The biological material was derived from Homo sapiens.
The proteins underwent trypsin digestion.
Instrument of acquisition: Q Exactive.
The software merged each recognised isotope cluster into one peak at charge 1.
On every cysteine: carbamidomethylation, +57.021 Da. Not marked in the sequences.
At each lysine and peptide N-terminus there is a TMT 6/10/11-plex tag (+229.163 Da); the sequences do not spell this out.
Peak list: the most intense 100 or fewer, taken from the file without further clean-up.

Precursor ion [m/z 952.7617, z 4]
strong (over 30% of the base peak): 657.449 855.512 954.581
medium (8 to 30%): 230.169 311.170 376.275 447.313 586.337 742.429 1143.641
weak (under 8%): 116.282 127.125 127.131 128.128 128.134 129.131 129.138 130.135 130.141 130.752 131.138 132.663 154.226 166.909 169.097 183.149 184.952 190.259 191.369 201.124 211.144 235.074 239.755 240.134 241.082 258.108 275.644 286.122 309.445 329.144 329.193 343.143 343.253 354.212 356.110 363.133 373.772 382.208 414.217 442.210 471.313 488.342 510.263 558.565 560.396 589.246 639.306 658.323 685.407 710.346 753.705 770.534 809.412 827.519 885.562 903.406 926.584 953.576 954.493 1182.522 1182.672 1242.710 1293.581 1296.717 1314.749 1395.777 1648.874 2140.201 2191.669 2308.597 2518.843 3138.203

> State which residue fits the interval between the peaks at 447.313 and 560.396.
Peak-to-peak difference 113.083; matches leucine or isoleucine (L/I), residue mass 113.084.

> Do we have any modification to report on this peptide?
Yes. The peptide carries the following: oxidation on M13.

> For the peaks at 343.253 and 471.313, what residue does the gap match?
The difference is 128.060, which corresponds to glutamine (Q), residue mass 128.059.

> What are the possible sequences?
IQDVGLVPMGGVM(ox)SGAVPAAAAQEAVEEDIPIAK
Match probability: 99%

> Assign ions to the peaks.
y1+ (376.275); y2+ (447.313); y3+ (560.396); y4+ (657.449); y5+ (770.534); y6+ (885.562); y8+ (1143.641); y9+ (1242.710); b1+ (343.253); b2+ (471.313); b3+ (586.337); b4+ (685.407); b5+ (742.429); b6+ (855.512); b7+ (954.581); b9+ (1182.672); b11+ (1296.717); b12+ (1395.777); a6+ (827.519); a7+ (926.584); int PA (169.097); int IP-CO (183.149); int IP (211.144); int M(ox)S (235.074); int PAA (240.134); int QE (258.108); int PMG (286.122); int PAAA (311.170); int AQE (329.144); int PMGG (343.143); int M(ox)SGA (363.133); int PAAAA (382.208); int PMGGV (442.210); int PAAAAQ (510.263); int PMGGVM(ox) (589.246); tag ion (230.169); tag reporter (127.125); tag reporter (127.131); tag reporter (128.128); tag reporter (128.134); tag reporter (129.131); tag reporter (129.138); tag reporter (130.135); tag reporter (130.141); tag reporter (131.138)

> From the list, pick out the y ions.
y1, y2, y3, y4, y5, y6, y8 and y9.

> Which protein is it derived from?
Large ribosomal subunit protein bL12m (MRPL12, P52815), residues 92 to 125.

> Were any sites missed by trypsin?
Count: 0.